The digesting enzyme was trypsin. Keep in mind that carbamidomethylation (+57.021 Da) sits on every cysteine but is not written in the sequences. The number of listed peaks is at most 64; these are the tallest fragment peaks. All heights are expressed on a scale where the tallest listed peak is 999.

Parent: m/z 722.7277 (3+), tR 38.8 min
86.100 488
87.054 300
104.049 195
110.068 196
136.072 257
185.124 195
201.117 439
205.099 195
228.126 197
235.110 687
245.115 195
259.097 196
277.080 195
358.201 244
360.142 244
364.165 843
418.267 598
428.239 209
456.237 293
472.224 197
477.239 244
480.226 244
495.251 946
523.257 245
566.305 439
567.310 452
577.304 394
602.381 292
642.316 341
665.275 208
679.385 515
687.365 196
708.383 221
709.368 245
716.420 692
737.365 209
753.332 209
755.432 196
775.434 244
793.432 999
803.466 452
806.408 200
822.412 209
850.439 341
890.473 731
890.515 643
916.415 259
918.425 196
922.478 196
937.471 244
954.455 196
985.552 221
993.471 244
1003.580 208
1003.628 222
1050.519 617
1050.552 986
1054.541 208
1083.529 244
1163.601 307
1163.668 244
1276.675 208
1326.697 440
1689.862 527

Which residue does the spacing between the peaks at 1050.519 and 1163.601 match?
For a gap of 113.082, the match is leucine or isoleucine (L/I), with residue mass 113.084.

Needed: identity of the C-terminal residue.
Lysine (K)

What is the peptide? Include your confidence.
  DLNLSGHIAEILSSNAISALK (99%)

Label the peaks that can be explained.
418.267 y4, 602.381 y6, 716.420 y7, 803.466 y8, 1003.580 y10, 456.237 b4, 737.365 b7, 850.439 b8, 1050.519 b10, 1163.601 b11, 1276.675 b12, 985.552 y10-H2O, 775.434 y15-NH3(2+), 87.054 immonium N

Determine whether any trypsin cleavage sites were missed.
The peptide contains none.

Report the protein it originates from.
tRNA hydroxylation protein P (trhP, P56113, Helicobacter pylori), residues 232 to 252.

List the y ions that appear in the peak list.
y4, y6, y7, y8 and y10.

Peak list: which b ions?
b4, b7, b8, b10, b11 and b12.